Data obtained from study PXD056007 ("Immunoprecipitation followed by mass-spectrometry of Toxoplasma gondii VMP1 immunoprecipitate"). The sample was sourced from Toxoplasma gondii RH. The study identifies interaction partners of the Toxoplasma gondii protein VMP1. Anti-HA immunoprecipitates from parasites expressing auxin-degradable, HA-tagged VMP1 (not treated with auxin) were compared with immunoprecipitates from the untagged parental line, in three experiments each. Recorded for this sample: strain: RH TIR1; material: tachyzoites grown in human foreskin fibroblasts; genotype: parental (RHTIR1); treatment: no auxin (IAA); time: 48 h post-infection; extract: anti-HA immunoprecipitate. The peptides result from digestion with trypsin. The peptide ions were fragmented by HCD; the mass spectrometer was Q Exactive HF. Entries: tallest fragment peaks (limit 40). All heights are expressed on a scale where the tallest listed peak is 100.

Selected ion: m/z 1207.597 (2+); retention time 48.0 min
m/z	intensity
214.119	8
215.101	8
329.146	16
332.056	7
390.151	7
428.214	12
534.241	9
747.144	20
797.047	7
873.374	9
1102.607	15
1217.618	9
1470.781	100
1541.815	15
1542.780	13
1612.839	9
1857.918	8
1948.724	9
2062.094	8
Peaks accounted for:
534.24	y4+
1102.61	y9+
1217.62	y10+ +D
1470.78	y13+ +PGV
1541.82	y14+ +A
1612.84	y15+ +A
1857.92	y17+ +MN
215.10	b2+ +DV
329.15	b3+ +N
428.21	b4+ +V
873.37	b8+
214.12	int. VN
Sequences that fit:
1. DVNVEMNAAPGVDLTQLLNNMR	fairly confident, 90%
Calculated mass: 2413.1730 Da
Explained intensity: 75%
Bonds covered: 10 of 21
Source protein: Keratin, type I cytoskeletal 10 (KRT10, P13645)
Protein's organism: Homo sapiens
Measured neutral mass: 2413.179 Da
Peptide ends: one end was not made by the enzyme
Residues whose order the peaks leave open: D1-V2, M6-N7, P10-V12, L14-L18, N19-R22